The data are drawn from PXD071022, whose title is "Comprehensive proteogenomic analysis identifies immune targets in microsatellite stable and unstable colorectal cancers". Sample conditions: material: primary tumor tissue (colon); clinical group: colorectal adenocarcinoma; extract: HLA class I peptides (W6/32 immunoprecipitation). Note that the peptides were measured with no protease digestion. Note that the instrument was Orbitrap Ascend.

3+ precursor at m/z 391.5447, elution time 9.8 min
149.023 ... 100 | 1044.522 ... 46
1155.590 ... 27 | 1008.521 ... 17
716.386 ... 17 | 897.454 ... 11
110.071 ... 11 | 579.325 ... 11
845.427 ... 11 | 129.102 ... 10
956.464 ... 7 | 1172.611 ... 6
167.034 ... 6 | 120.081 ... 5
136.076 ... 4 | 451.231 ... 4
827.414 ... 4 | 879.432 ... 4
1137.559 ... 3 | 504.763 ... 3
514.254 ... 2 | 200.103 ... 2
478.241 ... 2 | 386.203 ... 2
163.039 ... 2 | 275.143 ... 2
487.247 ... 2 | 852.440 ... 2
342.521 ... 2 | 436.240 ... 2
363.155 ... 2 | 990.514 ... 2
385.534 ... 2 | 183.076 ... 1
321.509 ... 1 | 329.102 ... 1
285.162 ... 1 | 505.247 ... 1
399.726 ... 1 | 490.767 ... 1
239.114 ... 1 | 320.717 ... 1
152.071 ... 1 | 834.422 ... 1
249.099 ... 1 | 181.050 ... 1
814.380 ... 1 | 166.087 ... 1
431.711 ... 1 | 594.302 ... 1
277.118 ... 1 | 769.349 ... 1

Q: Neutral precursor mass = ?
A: Evaluating 3 × (m/z − 1.00728) gives 1171.612 Da.

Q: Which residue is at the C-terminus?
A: F, phenylalanine.

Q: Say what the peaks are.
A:
166.087  y1 +F
451.231  y3 +RE
579.325  y4 +K
716.386  y5 +H
845.427  y6 +E
487.247  y7 2+ +Q
1044.522  y8 +A
594.302  b5
277.118  y2-H2O
827.414  y6-H2O
956.464  y7-NH3
478.241  y7-H2O 2+
514.254  y8-NH3 2+
990.514  b8-NH3
1172.611  precursor
110.071  H immonium
120.081  F immonium

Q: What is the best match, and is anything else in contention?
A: KAQEHKREF, probability 99%

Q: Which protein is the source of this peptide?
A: Transgelin (TAGLN, Q01995), residues 155 to 163.

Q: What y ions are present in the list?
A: y1, y3, y4, y5, y6, y7 and y8.

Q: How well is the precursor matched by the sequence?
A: Calculation gives m/z 391.5439, hence an error of +2.1 ppm.